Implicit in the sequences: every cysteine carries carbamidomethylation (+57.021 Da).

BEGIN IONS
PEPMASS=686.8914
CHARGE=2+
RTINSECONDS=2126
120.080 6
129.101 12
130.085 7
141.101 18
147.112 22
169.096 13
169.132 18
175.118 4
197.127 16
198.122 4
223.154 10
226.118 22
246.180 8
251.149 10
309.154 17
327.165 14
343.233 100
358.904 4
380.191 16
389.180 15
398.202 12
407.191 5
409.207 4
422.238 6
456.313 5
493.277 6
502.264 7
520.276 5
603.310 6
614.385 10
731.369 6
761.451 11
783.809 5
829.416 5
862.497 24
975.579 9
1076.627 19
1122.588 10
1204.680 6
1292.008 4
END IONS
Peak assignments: 147.112 (y1 +K) | 246.180 (y2 +V) | 343.233 (y3 +P) | 456.313 (y4 +I) | 614.385 (y6 +SA) | 761.451 (y7 +F) | 862.497 (y8 +T) | 975.579 (y9 +I) | 1076.627 (y10 +T) | 1204.680 (y11 +Q) | 169.096 (b2 +AP) | 398.202 (b4 +QT) | 129.101 (y1-H2O) | 130.085 (y1-NH3) | 380.191 (b4-H2O) | 493.277 (b5-H2O) | 141.101 (a2) | 169.132 (int(PV-CO)) | 197.127 (int(PV)) | 198.122 (int(PQ-CO)) | 226.118 (int(PQ)) | 309.154 (int(PQT-H2O)) | 327.165 (int(PQT)) | 407.191 (int(TFSA)) | 120.080 (immonium F)
Proposed peptide: APQTITFSAIPVK
Confidence: confident
Could also be: none
Elemental formula: C64H105N15O18 | Monoisotopic mass: 1371.7762 Da | Error: -5.8 ppm | Explained intensity: 80% | Source protein: PKD domain containing protein (Fjoh_4051, A5FCL5) | Protein positions: 1920-1932 | Protein's organism: Flavobacterium johnsoniae | Order taken from the database: A1-P2, S8-A9

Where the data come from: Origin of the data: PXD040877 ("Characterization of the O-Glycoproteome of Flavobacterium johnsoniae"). The sample under study is from Flavobacterium johnsoniae UW101. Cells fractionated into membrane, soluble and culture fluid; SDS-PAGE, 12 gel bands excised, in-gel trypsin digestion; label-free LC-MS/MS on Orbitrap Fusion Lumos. The sample: strain: UW101; material: soluble fraction; extract: SDS-PAGE gel bands, trypsin digest. The proteins were cleaved with trypsin. Instrument | Orbitrap Fusion Lumos.